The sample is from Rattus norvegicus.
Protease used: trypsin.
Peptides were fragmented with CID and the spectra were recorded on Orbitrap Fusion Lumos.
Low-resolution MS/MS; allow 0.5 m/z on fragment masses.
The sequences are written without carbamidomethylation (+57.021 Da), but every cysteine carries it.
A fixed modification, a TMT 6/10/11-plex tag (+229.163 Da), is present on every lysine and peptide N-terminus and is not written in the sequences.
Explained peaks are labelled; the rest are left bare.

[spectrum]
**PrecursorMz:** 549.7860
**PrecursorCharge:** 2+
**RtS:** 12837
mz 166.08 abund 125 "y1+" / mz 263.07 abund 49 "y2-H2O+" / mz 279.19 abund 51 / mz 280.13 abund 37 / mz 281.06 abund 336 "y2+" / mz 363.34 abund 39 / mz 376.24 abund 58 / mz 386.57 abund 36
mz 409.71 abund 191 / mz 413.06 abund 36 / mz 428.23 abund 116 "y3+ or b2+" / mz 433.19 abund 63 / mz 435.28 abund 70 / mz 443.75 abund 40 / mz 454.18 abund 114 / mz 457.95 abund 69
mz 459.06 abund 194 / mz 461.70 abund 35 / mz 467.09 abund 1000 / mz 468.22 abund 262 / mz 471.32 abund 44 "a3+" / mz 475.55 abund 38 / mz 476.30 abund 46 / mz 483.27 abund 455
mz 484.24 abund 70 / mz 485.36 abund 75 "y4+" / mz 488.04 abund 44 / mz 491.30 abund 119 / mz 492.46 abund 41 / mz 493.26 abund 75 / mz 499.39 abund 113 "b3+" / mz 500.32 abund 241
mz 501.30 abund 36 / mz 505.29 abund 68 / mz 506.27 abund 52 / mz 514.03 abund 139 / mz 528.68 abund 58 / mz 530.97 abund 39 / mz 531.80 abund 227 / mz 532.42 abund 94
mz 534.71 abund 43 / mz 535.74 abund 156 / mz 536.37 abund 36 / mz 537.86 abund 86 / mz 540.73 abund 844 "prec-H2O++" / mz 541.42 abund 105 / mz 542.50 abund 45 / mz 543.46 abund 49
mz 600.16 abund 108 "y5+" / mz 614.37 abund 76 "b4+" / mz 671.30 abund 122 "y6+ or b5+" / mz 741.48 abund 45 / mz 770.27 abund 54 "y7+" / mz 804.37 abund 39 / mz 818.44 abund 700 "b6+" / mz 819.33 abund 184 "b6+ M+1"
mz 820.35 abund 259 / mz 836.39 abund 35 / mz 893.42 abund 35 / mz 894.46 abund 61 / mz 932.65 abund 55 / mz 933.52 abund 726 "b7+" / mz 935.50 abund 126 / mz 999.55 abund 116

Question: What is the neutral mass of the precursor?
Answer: That works out to 1097.557 Da: (m/z − 1.00728) × 2.

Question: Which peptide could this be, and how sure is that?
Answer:
- VVADGFDF	0.99